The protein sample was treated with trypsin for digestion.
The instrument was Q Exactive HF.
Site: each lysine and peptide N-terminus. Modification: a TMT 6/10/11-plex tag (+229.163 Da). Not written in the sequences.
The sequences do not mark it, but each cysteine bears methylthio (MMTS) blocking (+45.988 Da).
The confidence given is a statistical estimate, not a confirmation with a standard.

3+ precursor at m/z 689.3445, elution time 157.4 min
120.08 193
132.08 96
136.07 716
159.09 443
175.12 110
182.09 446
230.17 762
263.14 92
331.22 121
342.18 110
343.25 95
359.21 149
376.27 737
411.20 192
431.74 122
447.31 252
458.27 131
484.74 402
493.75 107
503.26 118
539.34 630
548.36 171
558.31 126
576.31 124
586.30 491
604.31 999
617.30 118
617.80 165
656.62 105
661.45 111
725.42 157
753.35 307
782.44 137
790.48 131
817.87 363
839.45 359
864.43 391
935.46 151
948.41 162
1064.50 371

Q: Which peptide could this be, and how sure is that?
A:
#1 ESGTPYAEYGGWYK 99%

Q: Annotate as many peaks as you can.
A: 136.07 is Imm-Y, 159.09 is Imm-W, 230.17 is intact tag, 331.22 is a1, 359.21 is b1, 376.27 is y1, 503.26 is b3, 539.34 is y2, 576.31 is a4, 586.30 is b4-18, 604.31 is b4, 725.42 is y3, 782.44 is y4, 839.45 is y5, 864.43 is b6, 935.46 is b7, 1064.50 is b8

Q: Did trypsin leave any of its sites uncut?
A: Missed cleavages: none.

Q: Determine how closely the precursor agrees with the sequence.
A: The calculated value is m/z 689.3472, and the resulting error is -4.0 ppm.

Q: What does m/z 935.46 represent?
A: That peak, m/z 935.46, is b7: the first 7 residues (ESGTPYA), charge 1+.

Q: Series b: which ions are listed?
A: b1, b3, b4, b6, b7 and b8.